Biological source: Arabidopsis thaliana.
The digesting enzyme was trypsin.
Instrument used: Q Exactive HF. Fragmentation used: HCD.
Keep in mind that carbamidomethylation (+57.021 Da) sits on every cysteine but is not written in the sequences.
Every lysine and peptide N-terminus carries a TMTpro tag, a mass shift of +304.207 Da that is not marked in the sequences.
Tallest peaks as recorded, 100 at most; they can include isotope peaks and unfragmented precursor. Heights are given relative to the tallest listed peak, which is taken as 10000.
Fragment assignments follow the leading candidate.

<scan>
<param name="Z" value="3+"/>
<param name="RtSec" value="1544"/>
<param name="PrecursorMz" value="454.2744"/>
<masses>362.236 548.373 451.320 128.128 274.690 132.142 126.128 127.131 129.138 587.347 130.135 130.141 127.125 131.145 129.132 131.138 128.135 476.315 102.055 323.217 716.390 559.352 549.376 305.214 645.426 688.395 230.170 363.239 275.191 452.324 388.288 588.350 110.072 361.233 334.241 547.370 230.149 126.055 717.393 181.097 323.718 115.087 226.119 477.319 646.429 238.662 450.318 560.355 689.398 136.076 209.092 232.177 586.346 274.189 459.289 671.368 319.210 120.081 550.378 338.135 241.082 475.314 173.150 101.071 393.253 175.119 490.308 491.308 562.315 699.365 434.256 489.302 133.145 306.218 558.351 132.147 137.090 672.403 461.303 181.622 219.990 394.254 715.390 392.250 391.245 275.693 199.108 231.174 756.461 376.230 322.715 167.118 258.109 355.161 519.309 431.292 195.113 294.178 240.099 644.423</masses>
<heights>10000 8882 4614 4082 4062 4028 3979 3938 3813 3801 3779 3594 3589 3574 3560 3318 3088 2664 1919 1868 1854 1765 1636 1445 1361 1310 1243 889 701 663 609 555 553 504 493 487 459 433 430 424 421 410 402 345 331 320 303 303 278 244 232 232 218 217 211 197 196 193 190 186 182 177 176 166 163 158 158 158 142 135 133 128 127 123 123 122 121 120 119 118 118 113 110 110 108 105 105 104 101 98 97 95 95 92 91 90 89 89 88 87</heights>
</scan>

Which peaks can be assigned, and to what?
451.32  y1
548.37  y2
274.69  y2²⁺
645.43  y3
323.22  y3²⁺
362.24  b1
459.29  b2
587.35  b3
716.39  b4
756.46  y4-H2O
699.37  b4-NH3
334.24  a1
431.29  a2
559.35  a3
688.40  a4
167.12  int. PP-CO
195.11  int. PP
226.12  int. PQ
240.10  int. QE-H2O
258.11  int. QE
355.16  int. PQE
101.07  imm Q
102.06  imm E
305.21  whole tag
126.13  reporter
127.13  reporter
127.13  reporter
128.13  reporter
128.14  reporter
129.13  reporter
129.14  reporter
130.14  reporter
130.14  reporter
131.14  reporter
131.15  reporter
132.14  reporter
132.15  reporter
133.15  reporter
275.19  y2²⁺ iso1
275.69  y2²⁺ iso2
306.22  whole tag iso1
323.72  y3²⁺ iso1
363.24  b1 iso1
452.32  y1 iso1
549.38  y2 iso1
550.38  y2 iso2
560.36  a3 iso1
588.35  b3 iso1
646.43  y3 iso1
689.40  a4 iso1
717.39  b4 iso1

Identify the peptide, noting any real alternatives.
1. GPQEPPK	confident

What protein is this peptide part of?
Photosystem I reaction center subunit VI-1, chloroplastic (PSAH1, Q9SUI7), residues 132 to 138; number of other genes with the same peptide: 2.

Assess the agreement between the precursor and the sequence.
Theoretical m/z = 454.2742, thus error = +0.5 ppm.